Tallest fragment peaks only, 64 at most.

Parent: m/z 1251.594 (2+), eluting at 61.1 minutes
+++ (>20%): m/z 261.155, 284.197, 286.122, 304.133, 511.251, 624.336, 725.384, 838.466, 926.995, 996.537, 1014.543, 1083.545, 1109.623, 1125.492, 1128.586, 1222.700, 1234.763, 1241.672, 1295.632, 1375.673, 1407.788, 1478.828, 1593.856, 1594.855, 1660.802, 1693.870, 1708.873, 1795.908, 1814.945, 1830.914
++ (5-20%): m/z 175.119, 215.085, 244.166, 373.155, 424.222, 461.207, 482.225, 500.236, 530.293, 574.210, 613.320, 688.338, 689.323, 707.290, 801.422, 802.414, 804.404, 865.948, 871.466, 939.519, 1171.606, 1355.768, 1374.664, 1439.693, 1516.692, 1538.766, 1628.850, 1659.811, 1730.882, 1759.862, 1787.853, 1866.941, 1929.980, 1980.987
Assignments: 261.155 is y(2) +NK | 424.222 is y(3) +Y | 511.251 is y(4) +S | 624.336 is y(5) +L | 725.384 is y(6) +T | 838.466 is y(7) +L | 939.519 is y(8) +T | 996.537 is y(9) +G | 1109.623 is y(10) +I | 1222.700 is y(11) +L | 1407.788 is y(13) +GQ | 1478.828 is y(14) +A | 1593.856 is y(15) +N(+0.98) | 1708.873 is y(16) +D | 1795.908 is y(17) +S | 1866.941 is y(18) +A | 1980.987 is y(19) +N | 304.133 is b(3) +MTA | 707.290 is b(7) | 215.085 is b(2)-H2O | 286.122 is b(3)-H2O | 284.197 is LIG internal | 1594.855 is y(15) isotope
Peptide: MTAMSNASDN(+0.98)AGQLIGTLTLSYNK
P(correct): 98%
Elemental formula: C104H172N28O39S2 | Monoisotopic mass: 2501.1778 Da | Explained intensity: 47% | Observed mass: 2501.173 Da | Order not shown by the fragments: M1-A3, M4-S5, G12-Q13, N23-K24

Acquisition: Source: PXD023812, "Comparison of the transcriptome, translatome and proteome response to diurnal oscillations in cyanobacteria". The specimen is from Synechocystis sp. PCC 6803 substr. GT-I. Conditions of this sample: strain: PCC 6803 substrain GT-I; material: cells; medium: BG-11; setting: turbidostat photobioreactor, artificial day-night light regime, 7% CO2. Digestion enzyme: trypsin. Run on Q Exactive HF, fragmented with HCD.